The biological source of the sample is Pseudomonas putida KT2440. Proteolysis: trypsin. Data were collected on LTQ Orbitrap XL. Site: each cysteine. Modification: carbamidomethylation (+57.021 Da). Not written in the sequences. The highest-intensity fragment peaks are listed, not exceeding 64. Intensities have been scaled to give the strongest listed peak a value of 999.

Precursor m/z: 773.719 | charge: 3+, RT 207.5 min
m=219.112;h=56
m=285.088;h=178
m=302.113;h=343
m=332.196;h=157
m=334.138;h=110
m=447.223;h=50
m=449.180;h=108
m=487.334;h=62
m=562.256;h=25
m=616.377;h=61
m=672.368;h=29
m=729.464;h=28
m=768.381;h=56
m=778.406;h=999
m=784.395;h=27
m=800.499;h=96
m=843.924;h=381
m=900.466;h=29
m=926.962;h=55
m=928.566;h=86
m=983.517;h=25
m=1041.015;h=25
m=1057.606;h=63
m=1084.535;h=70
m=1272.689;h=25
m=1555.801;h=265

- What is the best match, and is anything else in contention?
  WDFALMPDASQEQALEALRK
Reliability: confident, 99%

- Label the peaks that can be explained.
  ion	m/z
y4	487.334
y5	616.377
y6	729.464
y7	800.499
y8	928.566
y9	1057.606
y11	1272.689
y12++	672.368
y14	1555.801
y14++	778.406
y15++	843.924
y16++	900.466
b2	302.113
b3	449.180
internal FA	219.112
internal FAL	332.196
internal DFA	334.138
internal DFAL	447.223

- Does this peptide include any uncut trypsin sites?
  1 missed: after R19.

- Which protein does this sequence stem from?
  Uncharacterized protein (PP_5633, A0A140FWI6), residues 19 to 38.

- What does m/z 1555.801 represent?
  m/z 1555.801 is labelled y14, which refers to the last 14 residues (PDASQEQALEALRK), charge 1+.